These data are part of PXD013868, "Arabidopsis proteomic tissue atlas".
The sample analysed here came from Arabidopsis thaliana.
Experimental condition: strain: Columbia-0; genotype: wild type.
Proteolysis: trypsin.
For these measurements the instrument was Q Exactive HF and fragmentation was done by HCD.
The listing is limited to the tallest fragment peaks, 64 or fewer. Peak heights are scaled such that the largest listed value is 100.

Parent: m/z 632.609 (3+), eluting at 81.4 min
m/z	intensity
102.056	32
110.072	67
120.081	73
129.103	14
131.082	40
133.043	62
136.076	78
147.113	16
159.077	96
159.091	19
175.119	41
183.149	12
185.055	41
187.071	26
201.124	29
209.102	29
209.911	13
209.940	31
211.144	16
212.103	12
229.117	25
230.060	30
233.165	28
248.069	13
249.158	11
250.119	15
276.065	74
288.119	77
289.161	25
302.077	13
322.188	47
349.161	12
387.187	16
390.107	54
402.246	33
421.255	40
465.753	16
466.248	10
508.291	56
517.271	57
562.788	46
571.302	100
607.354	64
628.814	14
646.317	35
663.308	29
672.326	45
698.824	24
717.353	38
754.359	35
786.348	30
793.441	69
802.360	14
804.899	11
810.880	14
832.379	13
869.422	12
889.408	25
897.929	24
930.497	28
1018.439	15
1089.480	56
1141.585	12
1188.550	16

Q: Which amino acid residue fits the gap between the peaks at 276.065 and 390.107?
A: They sit 114.042 apart, and that matches asparagine (N) (residue mass 114.043).

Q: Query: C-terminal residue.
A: That is arginine (R).

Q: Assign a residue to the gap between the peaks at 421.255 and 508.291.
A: The step is 87.036; serine (S) has residue mass 87.032 and matches it.

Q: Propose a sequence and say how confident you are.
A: C[Carbamidomethyl]DNYSDPNHWVSFVR - confident, 99%

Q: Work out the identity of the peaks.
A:
- 110.07: immonium H
- 120.08: immonium F
- 133.04: a1
- 136.08: immonium Y
- 159.09: immonium W
- 175.12: y1
- 212.10: internal PN
- 248.07: a2
- 276.07: b2
- 349.16: internal PNH
- 390.11: b3
- 421.26: y3
- 465.75: y7^2
- 508.29: y4
- 562.79: y9-NH3^2
- 571.30: y9^2
- 607.35: y5
- 628.81: y10^2
- 672.33: y11^2
- 793.44: y6
- 802.36: y13-NH3^2
- 810.88: y13^2
- 930.50: y7
- 1141.59: y9

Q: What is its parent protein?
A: ARF guanine-nucleotide exchange factor GNOM (GN, Q42510), residues 542 to 556 (not unique: other genes encoding it, 4).